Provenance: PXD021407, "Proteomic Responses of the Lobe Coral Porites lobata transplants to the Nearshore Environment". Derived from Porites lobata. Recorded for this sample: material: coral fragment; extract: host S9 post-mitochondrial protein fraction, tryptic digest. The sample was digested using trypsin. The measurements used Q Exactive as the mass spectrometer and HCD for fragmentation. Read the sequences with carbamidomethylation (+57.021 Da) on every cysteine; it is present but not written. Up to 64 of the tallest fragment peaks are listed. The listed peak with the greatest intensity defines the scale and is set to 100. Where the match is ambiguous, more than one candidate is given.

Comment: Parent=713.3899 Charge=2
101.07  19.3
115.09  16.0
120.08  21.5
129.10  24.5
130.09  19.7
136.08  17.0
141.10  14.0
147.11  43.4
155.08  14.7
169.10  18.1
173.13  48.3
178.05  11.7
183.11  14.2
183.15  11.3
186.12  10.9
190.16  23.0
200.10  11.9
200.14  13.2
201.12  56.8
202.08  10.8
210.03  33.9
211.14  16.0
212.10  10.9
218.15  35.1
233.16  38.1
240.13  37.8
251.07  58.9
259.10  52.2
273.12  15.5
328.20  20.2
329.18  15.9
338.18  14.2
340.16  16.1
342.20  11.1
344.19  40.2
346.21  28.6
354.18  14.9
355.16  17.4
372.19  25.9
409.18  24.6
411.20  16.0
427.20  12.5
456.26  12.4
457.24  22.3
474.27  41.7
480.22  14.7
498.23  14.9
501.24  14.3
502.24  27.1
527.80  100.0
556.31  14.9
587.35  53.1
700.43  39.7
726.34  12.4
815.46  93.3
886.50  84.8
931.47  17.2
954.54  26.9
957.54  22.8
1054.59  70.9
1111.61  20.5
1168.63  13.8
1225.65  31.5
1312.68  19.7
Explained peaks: 147.11 y1 +K; 218.15 y2 +A; 346.21 y3 +Q; 474.27 y4 +Q; 587.35 y5 +L; 700.43 y6 +I; 815.46 y7 +D; 886.50 y8 +A; 957.54 y9 +A; 1054.59 y10 +P; 527.80 y10++; 1111.61 y11 +G; 556.31 y11++; 1168.63 y12 +G; 1225.65 y13 +G; 1312.68 y14 +S; 201.12 b2 +IS; 372.19 b5 +GGG; 726.34 b9; 129.10 y1-H2O; 130.09 y1-NH3; 200.14 y2-H2O; 328.20 y3-H2O; 329.18 y3-NH3; 456.26 y4-H2O; 457.24 y4-NH3; 183.11 b2-H2O; 240.13 b3-H2O; 354.18 b5-H2O; 173.13 a2; 344.19 a5; 141.10 int. PA-CO; 155.08 int. GP; 169.10 int. PA; 200.10 int. QA; 202.08 int. SGG; 212.10 int. GGP; 259.10 int. SGGG; 342.20 int. DIL; 355.16 int. PAAD; 101.07 Imm-Q
Candidate sequences:
#1 ISGGGPAADILQQAK: 99%
Precursor mass error: +2.0 ppm
Intensity explained: 73%
Backbone bonds with an ion: 14 of 14
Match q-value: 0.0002